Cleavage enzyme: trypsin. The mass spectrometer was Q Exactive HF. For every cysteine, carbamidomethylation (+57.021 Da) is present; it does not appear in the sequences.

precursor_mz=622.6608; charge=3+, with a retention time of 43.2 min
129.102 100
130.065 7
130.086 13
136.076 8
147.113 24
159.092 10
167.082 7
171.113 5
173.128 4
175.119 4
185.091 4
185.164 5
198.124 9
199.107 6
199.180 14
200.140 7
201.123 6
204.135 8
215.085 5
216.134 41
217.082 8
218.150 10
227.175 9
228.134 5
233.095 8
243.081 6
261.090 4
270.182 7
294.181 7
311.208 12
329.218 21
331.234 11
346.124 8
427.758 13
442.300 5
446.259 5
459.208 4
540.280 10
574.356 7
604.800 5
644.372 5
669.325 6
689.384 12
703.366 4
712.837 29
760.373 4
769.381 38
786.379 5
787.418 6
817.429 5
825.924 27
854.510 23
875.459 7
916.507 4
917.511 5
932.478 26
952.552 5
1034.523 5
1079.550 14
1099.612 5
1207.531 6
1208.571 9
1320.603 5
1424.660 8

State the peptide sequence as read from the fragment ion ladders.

Neutral precursor mass: 1864.961 Da, from m/z 622.6608 at charge 3+.

The y series is read from the C-terminus and starts from water plus a proton (19.018):
y1 147.113: +128.095 = K
y2 218.150: +71.037 = A
y3 331.234: +113.084 = L/I
y4 446.259: +115.025 = D
y5 574.356: +128.097 = K
y6 689.384: +115.028 = D
y7 875.459: +186.075 = W
y8 932.478: +57.019 = G
y9 1079.550: +147.072 = F
y? 1424.660: +345.110 = residues left unassigned
From the last y ion to the intact peptide (MH+): 441.31 = residues left unassigned

Take a proton (1.007) as the start and read the b series from the N-terminus:
b2 216.134: +215.127 = possibly K + S (order not shown)
b3 329.218: +113.084 = L/I
b4 442.300: +113.082 = L/I
b? 787.418: +345.118 = residues left unassigned

Together the steps give [gap 215.127]LL[gap 345.118]FGWDKDLAK, with each open stretch written as its mass. Leu and Ile weigh the same, so both are written L.

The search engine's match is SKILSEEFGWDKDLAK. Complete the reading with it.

Gap 215.127 -> SK (215.127)
Gap 345.118 -> SEE (345.117)
Whole peptide: calculated 1864.957 Da, measured 1864.961.

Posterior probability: 99%
Interpreted peaks: 129.102 y1-H2O | 130.086 y1-NH3 | 147.113 y1 | 159.092 imm. W | 198.124 b2-H2O | 199.107 b2-NH3 | 199.180 internal-IL-CO | 200.140 y2-H2O | 201.123 y2-NH3 | 216.134 b2 | 217.082 internal-SE | 218.150 y2 | 227.175 internal-IL | 311.208 b3-H2O | 329.218 b3 | 331.234 y3 | 346.124 internal-SEE | 442.300 b4 | 446.259 y4 | 459.208 internal-LSEE | 540.280 y9 2+ | 574.356 y5 | 604.800 y10 2+ | 669.325 y11 2+ | 689.384 y6 | 712.837 y12 2+ | 760.373 y13-H2O 2+ | 769.381 y13 2+ | 787.418 b7 | 825.924 y14 2+ | 875.459 y7 | 932.478 y8 | 1079.550 y9 | 1320.603 y11-NH3 | 1424.660 y12